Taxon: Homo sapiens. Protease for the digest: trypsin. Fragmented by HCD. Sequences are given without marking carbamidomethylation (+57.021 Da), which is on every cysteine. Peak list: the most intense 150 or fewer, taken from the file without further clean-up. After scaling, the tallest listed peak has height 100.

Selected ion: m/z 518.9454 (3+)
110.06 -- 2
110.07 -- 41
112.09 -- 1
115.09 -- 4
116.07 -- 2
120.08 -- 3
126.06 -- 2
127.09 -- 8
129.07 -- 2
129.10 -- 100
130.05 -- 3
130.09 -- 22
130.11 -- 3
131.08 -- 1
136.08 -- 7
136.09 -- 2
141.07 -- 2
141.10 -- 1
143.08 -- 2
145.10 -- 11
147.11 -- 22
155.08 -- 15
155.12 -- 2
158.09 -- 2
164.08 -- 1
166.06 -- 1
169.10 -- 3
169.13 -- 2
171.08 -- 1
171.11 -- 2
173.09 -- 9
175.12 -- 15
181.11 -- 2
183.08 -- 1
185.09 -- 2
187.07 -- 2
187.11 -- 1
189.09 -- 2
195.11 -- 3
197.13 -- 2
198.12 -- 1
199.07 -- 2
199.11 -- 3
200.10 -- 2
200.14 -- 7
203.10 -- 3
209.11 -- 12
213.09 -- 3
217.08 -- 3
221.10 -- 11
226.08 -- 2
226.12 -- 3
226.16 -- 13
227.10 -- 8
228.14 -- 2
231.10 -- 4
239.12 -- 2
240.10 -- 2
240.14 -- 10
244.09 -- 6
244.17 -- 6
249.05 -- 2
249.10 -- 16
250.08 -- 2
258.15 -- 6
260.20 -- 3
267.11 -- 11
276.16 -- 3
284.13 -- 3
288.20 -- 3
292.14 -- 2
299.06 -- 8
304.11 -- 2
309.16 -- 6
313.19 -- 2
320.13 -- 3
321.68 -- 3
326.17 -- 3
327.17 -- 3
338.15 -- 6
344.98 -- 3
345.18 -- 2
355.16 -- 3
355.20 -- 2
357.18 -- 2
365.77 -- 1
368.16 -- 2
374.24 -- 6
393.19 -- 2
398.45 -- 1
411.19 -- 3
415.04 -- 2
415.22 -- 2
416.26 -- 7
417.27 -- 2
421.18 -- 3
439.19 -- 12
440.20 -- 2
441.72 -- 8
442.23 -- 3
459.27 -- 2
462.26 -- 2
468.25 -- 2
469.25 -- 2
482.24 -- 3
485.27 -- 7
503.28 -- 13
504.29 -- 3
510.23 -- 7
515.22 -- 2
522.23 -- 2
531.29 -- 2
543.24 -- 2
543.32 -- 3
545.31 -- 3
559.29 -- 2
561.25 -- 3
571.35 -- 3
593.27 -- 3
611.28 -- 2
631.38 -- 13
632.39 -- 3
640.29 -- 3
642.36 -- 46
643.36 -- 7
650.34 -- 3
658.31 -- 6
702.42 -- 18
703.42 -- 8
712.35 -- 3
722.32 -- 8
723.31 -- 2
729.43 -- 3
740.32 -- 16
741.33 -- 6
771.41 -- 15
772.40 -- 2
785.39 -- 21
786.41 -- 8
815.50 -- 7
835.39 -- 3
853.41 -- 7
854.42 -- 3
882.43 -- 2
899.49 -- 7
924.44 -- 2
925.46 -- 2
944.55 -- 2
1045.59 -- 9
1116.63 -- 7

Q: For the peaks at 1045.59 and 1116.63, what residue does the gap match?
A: The distance between the peaks is 71.04, which fits the residue mass of alanine (A), 71.04.

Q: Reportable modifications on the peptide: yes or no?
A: No.

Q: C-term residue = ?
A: Residue: lysine (K).

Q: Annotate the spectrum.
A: imm. H 110.07 | y1-H2O 129.10 | y1-NH3 130.09 | y1-H2O isotope 130.11 | a2 145.10 | y1 147.11 | b2-H2O 155.08 | b2 173.09 | y2 260.20 | b3-H2O 284.13 | internal-EHA-H2O 320.13 | internal-EHA 338.15 | internal-ENI 357.18 | internal-TEH 368.16 | y3 374.24 | internal-ATEL 415.22 | b4-H2O 421.18 | b4 439.19 | b4 isotope 440.20 | a5 482.24 | y4-H2O 485.27 | y4 503.28 | y4 isotope 504.29 | b5 510.23 | b6-H2O 593.27 | b6 611.28 | y5 631.38 | y5 isotope 632.39 | y6 702.42 | y6 isotope 703.42 | b7-H2O 722.32 | b7-H2O isotope 723.31 | b7 740.32 | b7 isotope 741.33 | y7 815.50 | b8-H2O 835.39 | b8 853.41 | b9 924.44 | y8 944.55 | y9 1045.59 | y10 1116.63

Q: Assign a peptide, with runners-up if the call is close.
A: ATEHATELAKENIK (prob. 99%)

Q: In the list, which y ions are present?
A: y1, y2, y3, y4, y5, y6, y7, y8, y9 and y10.

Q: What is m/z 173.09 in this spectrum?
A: Assignment for m/z 173.09: b2, i.e. the first 2 residues (AT), charge 1+.

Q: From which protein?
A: Calcium homeostasis modulator protein 6 (CALHM6, Q5R3K3), residues 225 to 238.